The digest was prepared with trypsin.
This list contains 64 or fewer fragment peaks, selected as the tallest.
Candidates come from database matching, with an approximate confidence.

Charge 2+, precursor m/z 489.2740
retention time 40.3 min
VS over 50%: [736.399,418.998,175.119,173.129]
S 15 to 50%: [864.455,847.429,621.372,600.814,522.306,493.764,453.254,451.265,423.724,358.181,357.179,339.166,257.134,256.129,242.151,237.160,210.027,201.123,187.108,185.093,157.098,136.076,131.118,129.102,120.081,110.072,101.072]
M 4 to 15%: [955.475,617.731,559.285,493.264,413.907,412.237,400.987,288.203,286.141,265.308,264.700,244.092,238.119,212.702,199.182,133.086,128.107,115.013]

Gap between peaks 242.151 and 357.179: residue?
That is a gap of 115.028, so it matches aspartate (D) (residue mass 115.027).

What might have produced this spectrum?
IQDVAYLR - high, 99%

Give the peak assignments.
101.072: Imm-Q
136.076: Imm-Y
175.119: y1
242.151: b2
286.141: int(DVA)
288.203: y2
339.166: b3-H2O
357.179: b3
423.724: y7-H2O(2+)
451.265: y3
522.306: y4
621.372: y5
736.399: y6
847.429: y7-NH3
864.455: y7

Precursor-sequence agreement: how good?
The deviation from the calculated m/z of 489.2744 is -0.7 ppm.

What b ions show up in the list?
b2 and b3.

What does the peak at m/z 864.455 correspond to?
Ion: y7. m/z: 864.455. Corresponds to the last 7 residues (QDVAYLR), charge 1+.

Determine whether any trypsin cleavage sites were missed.
Zero.